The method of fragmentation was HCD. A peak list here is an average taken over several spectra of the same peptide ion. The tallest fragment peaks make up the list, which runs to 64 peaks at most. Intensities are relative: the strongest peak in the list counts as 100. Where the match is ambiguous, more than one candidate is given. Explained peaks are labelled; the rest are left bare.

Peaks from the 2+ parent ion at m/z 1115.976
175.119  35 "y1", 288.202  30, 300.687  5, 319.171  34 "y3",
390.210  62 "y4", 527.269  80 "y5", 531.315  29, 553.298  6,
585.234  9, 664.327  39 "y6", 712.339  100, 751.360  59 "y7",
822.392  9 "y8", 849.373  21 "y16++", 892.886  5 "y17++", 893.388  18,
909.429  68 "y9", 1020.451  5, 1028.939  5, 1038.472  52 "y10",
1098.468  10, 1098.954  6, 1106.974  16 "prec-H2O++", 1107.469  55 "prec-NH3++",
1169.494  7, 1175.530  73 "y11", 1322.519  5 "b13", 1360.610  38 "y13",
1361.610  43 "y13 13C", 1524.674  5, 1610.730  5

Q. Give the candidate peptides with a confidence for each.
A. SSSGQSSSYGQHESASHHASGR [0.99]

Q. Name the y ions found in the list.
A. y1, y3, y4, y5, y6, y7, y8, y9, y10, y11, y13, y16 and y17.

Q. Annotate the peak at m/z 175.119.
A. m/z 175.119 is identified as y1, representing the last residue (R), charge 1+.

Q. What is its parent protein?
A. Hornerin (HRNR, Q86YZ3), residues 859 to 880.

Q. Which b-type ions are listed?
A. b13.